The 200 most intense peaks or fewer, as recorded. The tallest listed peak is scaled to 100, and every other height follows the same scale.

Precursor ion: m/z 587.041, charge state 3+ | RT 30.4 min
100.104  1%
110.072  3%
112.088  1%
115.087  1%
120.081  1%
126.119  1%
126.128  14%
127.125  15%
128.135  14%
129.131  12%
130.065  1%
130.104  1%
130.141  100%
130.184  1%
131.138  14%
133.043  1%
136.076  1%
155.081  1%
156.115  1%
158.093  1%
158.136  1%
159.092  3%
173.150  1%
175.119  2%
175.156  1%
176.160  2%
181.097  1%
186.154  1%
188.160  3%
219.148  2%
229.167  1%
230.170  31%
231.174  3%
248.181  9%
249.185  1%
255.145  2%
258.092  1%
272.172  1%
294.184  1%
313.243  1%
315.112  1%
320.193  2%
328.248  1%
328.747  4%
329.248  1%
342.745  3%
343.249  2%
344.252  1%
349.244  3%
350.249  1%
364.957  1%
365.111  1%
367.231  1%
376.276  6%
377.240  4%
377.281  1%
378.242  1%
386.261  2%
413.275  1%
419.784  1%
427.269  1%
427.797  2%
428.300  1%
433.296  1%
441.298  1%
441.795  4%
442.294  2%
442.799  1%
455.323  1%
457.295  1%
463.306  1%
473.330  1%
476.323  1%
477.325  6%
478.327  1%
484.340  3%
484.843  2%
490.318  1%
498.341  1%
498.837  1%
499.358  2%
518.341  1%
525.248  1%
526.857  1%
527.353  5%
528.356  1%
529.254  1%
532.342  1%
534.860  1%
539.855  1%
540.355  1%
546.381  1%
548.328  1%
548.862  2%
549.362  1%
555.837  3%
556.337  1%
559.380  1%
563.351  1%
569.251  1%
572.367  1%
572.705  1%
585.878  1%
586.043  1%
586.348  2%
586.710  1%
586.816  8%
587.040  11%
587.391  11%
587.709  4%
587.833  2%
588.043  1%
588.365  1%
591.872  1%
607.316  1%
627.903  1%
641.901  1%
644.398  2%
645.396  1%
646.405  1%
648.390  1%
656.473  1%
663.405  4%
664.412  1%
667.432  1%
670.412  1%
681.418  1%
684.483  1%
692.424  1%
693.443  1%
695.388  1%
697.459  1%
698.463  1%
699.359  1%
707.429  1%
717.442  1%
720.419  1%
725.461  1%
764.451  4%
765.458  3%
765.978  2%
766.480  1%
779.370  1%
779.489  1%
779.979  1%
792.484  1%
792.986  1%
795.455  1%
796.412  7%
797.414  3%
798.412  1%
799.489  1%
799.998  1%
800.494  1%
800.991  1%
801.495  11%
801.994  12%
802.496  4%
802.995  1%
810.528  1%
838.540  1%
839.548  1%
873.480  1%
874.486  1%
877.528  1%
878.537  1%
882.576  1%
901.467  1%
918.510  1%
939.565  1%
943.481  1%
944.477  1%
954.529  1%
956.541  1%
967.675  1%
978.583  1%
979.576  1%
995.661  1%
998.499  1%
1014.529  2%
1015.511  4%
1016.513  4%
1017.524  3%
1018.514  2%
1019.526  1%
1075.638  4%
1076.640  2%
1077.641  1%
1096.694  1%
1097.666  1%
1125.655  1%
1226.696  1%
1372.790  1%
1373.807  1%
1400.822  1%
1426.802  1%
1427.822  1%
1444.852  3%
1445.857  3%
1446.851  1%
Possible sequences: {"[TMT6plex]-PK[TMT6plex]PTITWTK[TMT6plex]": "near certain, 99%"}
Modifications: a TMT 6/10/11-plex tag on the N-terminus, a TMT 6/10/11-plex tag on K2 and a TMT 6/10/11-plex tag on K9
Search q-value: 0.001
Organism: Homo sapiens
Observed mass: 1758.101 Da
Labelled peaks: 376.276: y1, 477.325: y2, 663.405: y3, 764.451: y4, 877.528: y5, 978.583: y6, 1075.638: y7, 684.483: b2, 342.745: b2^2, 882.576: b4, 441.795: b4^2, 995.661: b5, 498.341: b5^2, 548.862: b6^2, 641.901: b7^2, 692.424: b8^2, 645.396: y3-18, 539.855: b6-18^2, 967.675: a5, 587.040: p^3, 159.092: W immonium, 230.170: cleaved tag, 126.119: reporter ion, 126.128: reporter ion, 127.125: reporter ion, 128.135: reporter ion, 129.131: reporter ion, 130.141: reporter ion, 131.138: reporter ion, 231.174: cleaved tag isotope, 343.249: b2^2 isotope, 377.281: y1 isotope, 442.294: b4^2 isotope, 442.799: b4^2 2nd isotope, 478.327: y2 isotope, 540.355: b6-18^2 isotope, 549.362: b6^2 isotope, 646.405: y3-18 isotope, 664.412: y3 isotope, 765.458: y4 isotope, 878.537: y5 isotope, 1076.640: y7 isotope, 1077.641: y7 2nd isotope

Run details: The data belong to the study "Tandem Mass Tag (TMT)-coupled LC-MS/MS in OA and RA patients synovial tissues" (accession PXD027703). The sample material stems from Homo sapiens. The sample: run type: fraction series; material: synovial tissue; mixed groups: rheumatoid arthritis pools and osteoarthritis pools; extract: high pH reversed-phase peptide fraction. Digestion protease: trypsin. Setup: Q Exactive, HCD.